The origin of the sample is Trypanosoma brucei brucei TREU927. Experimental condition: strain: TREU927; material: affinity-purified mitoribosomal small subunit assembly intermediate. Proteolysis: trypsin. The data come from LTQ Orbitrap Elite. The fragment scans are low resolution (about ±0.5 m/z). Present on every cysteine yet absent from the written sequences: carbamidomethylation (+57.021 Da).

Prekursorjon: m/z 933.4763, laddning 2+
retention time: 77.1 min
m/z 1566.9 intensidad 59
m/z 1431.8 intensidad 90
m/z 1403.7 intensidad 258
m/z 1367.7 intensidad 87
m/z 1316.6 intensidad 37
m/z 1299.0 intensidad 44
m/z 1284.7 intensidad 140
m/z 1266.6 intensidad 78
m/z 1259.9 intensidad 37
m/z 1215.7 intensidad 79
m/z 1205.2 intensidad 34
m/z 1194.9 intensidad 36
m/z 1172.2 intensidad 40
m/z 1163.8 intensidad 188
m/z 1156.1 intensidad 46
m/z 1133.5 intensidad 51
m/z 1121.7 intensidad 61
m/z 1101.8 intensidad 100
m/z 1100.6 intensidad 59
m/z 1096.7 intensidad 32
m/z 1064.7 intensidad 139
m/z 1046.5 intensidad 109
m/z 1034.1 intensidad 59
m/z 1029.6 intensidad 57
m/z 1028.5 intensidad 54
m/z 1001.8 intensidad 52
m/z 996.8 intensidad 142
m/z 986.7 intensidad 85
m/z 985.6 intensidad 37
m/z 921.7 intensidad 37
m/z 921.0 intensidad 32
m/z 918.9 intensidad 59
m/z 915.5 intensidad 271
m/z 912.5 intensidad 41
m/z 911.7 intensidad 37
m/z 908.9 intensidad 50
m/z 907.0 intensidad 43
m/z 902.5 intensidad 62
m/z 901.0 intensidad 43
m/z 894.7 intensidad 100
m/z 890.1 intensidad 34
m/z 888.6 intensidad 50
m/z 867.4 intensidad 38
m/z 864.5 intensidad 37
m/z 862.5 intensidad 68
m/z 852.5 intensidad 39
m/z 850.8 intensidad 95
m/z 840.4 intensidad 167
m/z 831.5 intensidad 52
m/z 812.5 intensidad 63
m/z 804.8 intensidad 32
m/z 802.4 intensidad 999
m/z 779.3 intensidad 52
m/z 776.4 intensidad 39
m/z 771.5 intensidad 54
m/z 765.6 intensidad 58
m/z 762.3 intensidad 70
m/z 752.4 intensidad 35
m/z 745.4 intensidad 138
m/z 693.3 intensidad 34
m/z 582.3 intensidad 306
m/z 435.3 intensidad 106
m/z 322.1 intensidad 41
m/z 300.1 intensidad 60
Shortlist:
1. SVLYSTNDAIGYFLFR (99%)
Modified residues: none
Calculated monoisotopic mass: 1864.9359 Da
Intensity explained: 61%
Cleavages seen: 14 of 15
Protein: Methyltransferase (Tb11.02.2710, Q385R2)
Measured neutral mass: 1864.938 Da
Peak assignments: 300.1 b3, 322.1 y2, 435.3 y3, 582.3 y4, 745.4 y5, 765.6 b7, 802.4 y6, 840.4 y14++, 852.5 a8, 862.5 b8-H2O, 890.1 y15++, 915.5 y7, 986.7 y8, 1046.5 b10-H2O, 1064.7 b10, 1101.8 y9, 1121.7 b11, 1215.7 y10, 1266.6 b12-H2O, 1284.7 b12, 1316.6 y11, 1403.7 y12, 1431.8 b13, 1566.9 y13